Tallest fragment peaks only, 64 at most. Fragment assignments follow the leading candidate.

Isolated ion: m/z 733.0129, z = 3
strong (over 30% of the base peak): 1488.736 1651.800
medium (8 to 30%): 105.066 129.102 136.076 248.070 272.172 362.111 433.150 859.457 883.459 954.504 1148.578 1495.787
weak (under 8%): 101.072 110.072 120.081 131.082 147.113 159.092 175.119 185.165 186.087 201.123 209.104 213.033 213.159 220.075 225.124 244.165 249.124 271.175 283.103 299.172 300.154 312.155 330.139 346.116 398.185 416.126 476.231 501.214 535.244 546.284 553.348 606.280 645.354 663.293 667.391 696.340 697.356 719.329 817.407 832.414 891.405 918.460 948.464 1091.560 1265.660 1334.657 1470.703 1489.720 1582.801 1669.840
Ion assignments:
* 175.119 = y1 +R
* 272.172 = y2 +P
* 553.348 = y5 +PAL
* 667.391 = y6 +N
* 883.459 = y8 +SE
* 954.504 = y9 +A
* 1091.560 = y10 +H
* 546.284 = y10^2+
* 1148.578 = y11 +G
* 1334.657 = y12 +W
* 696.340 = y13^2+ +G
* 1488.736 = y14 +P
* 1651.800 = y15 +Y
* 918.460 = y17^2+ +AI
* 248.070 = b2 +SC[+57.0215]
* 362.111 = b3 +N
* 433.150 = b4 +A
* 1470.703 = y14-18
* 817.407 = y15-18^2+
* 416.126 = b4-17
* 220.075 = a2
* 186.087 = int. NA
* 209.104 = int. HA
* 299.172 = int. NAI
* 346.116 = int. C[+57.0215]NA
* 398.185 = int. PGWG
* 535.244 = int. PGWGH
* 606.280 = int. PGWGHA
* 110.072 = H immonium
* 136.076 = Y immonium
* 159.092 = W immonium
Peptide matches:
1. SC[+57.0215]NAIYPGWGHASENPALPR [0.99]
Chemical formula: C96H141N29O29S
Theoretical neutral mass: 2196.0171 Da
Mass error: -0.1 ppm
Protein match: Acetyl-CoA carboxylase, putative (Tb08.10K10.720, Q57YR7)
Protein's organism: Trypanosoma brucei
Peptide ends: one end was not made by the enzyme
Order not fixed by the main ion series: S1-C2, S13-E14, P16-L18

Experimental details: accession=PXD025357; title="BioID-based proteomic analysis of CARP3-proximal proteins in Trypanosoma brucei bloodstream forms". Sample: Trypanosoma brucei. Experimental condition: material: cells; time: bloodstream form. Digestion of the proteins employed trypsin. These spectra were measured on Q Exactive. Fragments with a clear isotope pattern were recalculated as singly charged ions.